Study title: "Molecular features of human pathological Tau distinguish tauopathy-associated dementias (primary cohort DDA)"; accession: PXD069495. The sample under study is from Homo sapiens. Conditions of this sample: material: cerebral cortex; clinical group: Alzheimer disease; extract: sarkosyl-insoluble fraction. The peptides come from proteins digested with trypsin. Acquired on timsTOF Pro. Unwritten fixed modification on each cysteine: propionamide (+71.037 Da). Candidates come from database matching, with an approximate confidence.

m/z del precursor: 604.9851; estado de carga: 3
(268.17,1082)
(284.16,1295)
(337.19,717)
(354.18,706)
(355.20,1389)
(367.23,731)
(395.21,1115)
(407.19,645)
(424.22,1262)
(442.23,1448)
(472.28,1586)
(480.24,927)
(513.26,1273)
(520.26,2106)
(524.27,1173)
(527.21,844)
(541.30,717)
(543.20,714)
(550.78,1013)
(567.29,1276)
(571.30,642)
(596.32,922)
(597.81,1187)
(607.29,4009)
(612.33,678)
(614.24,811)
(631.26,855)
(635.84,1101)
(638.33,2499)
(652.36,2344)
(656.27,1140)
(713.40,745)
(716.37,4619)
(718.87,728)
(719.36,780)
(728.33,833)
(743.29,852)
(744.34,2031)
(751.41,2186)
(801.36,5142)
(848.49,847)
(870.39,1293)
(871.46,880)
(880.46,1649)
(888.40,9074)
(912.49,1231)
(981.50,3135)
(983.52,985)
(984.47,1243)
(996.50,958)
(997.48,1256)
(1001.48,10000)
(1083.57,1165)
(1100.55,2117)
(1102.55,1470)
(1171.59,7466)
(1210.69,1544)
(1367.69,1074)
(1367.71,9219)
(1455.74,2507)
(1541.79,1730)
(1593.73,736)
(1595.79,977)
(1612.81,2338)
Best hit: VTASSPVAVLSGHSCAQK
Assignment confidence: high
Theoretical neutral mass: 1811.9200 Da | Bonds covered: 12 of 17 | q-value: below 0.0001 | Source protein: IgGFc-binding protein (FCGBP, Q9Y6R7) | Position in protein: 214-231 | Order not shown by the fragments: V1-T2, C15-K18
Labelled peaks: 520.26: y4, 607.29: y5, 744.34: y6, 801.36: y7, 888.40: y8, 1001.48: y9, 1100.55: y10, 550.78: y10^2+, 1171.59: y11, 635.84: y12^2+, 1367.71: y13, 1541.79: y15, 1612.81: y16, 713.40: b8, 870.39: y8-H2O, 984.47: y9-NH3, 718.87: y14-H2O^2+, 719.36: y14-NH3^2+, 1595.79: y16-NH3, 638.33: b14-H2O^2+, 268.17: internal-PVA, 284.16: internal-SPV, 367.23: internal-PVAV